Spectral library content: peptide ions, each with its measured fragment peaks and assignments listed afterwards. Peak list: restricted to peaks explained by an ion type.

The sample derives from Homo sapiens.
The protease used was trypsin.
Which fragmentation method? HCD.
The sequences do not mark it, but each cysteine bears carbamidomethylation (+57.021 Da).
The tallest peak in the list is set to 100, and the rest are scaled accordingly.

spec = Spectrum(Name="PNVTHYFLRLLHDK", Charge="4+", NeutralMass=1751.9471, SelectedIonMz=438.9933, peakList=[(110.07, 100, "Imm-H"), (120.08, 16, "Imm-F"), (129.10, 25, "y1-H2O"), (130.09, 26, "y1-NH3"), (136.08, 51, "Imm-Y"), (147.11, 42, "y1"), (186.12, 56, "internal NV-CO"), (212.10, 31, "b2"), (214.12, 22, "internal NV"), (239.12, 17, "internal TH"), (262.14, 32, "y2"), (275.14, 19, "b5^2+"), (311.18, 16, "b3"), (412.22, 14, "b4"), (447.92, 22, "y10^3+"), (481.61, 15, "y11^3+"), (481.94, 22, "y11^3+ isotope"), (514.63, 17, "y12^3+"), (521.32, 29, "y8^2+"), (552.65, 26, "y13^3+"), (602.85, 47, "y9^2+"), (671.39, 23, "y10^2+"), (721.90, 60, "y11^2+")])
ID confidence: 0.99

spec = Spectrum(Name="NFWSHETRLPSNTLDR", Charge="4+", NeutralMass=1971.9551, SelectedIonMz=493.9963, peakList=[(102.06, 13, "Imm-E"), (110.07, 100, "Imm-H"), (120.08, 85, "Imm-F"), (159.09, 39, "Imm-W"), (175.12, 65, "y1"), (225.10, 21, "internal SH"), (234.12, 40, "a2"), (245.09, 30, "b2-NH3"), (273.12, 6, "y2-NH3"), (290.15, 48, "y2"), (403.23, 36, "y3"), (480.25, 20, "y12^3+"), (480.59, 28, "y12^3+ isotope"), (504.27, 18, "y4"), (509.26, 29, "y13^3+"), (571.29, 21, "y14^3+"), (586.82, 35, "y10^2+"), (642.34, 14, "y11-H2O^2+"), (642.83, 18, "y11-NH3^2+"), (651.34, 71, "y11^2+"), (719.87, 8, "y12^2+"), (763.39, 31, "y13^2+")])
ID confidence: 0.99